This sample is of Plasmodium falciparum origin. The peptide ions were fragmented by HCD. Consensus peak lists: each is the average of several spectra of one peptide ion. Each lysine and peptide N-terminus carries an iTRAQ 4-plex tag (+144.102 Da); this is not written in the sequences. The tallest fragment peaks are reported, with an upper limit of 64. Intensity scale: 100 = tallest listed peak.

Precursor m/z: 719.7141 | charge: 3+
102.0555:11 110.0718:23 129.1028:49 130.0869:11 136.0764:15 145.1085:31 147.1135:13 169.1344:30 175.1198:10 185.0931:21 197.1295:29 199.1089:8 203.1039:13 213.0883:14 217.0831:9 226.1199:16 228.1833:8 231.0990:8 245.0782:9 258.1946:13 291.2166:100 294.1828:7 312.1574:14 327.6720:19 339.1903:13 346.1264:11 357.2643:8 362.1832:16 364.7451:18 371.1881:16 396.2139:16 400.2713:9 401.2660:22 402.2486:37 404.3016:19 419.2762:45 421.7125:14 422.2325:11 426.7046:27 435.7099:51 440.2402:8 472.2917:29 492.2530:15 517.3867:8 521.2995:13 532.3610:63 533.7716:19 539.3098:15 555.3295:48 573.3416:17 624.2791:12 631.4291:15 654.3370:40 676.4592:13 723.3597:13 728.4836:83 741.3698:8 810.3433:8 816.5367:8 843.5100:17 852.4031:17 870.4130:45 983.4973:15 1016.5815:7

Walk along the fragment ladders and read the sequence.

The precursor, m/z 719.7141 with charge state 3+, has neutral mass 2156.120 Da.

The y ions, taken from the C-terminus, build up from water plus a proton (19.018):
y1 291.2166: +272.1988 = K(+144.10)
y2 419.2762: +128.0596 = Q
y3 532.3610: +113.0848 = L/I
y4 631.4291: +99.0681 = V
y5 728.4836: +97.0545 = P
y6 843.5100: +115.0264 = D
Whole peptide (MH+) minus the last y ion: 1313.62 = a gap of unknown composition

b ladder (N-terminus first), start = proton (1.007):
b2 339.1903: +338.1830 = a mass that would fit G + H, after taking off the terminal +144.10
b3 440.2402: +101.0499 = T
b4 539.3098: +99.0696 = V
b5 654.3370: +115.0272 = D
b6 741.3698: +87.0328 = S
b7 870.4130: +129.0432 = E
b8 983.4973: +113.0843 = L/I

Between the cleavages of b 983.4973 and y 843.5100, by the precursor mass: 331.13 = a gap of unknown composition

Partial sequence: [338.1830]TVDSEL[331.13]DPVLQK. Read L as L or I.

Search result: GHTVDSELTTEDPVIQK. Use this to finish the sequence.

[+144.1021]-GH accounts for the 338.1830 gap (calc. 338.182).
TTE accounts for the 331.13 gap (calc. 331.138).
Calculated mass 2156.120 Da; observed 2156.120 Da.

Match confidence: 0.99
Peak annotations: 291.2166 (y1); 419.2762 (y2); 532.3610 (y3); 631.4291 (y4); 728.4836 (y5); 364.7451 (y5++); 843.5100 (y6); 339.1903 (b2); 440.2402 (b3); 539.3098 (b4); 654.3370 (b5); 327.6720 (b5++); 741.3698 (b6); 371.1881 (b6++); 870.4130 (b7); 435.7099 (b7++); 983.4973 (b8); 492.2530 (b8++); 401.2660 (y2-H2O); 402.2486 (y2-NH3); 422.2325 (b3-H2O); 521.2995 (b4-H2O); 723.3597 (b6-H2O); 362.1832 (b6-H2O++); 852.4031 (b7-H2O); 426.7046 (b7-H2O++); 533.7716 (b9-H2O++); 169.1344 (internal PV-CO); 185.0931 (internal DP-CO); 197.1295 (internal PV); 203.1039 (internal TT); 213.0883 (internal DP); 217.0831 (internal SE); 231.0990 (internal TE); 245.0782 (internal ED); 312.1574 (internal DPV); 346.1264 (internal TED); 102.0555 (immonium E); 110.0718 (immonium H); 145.1085 (whole tag)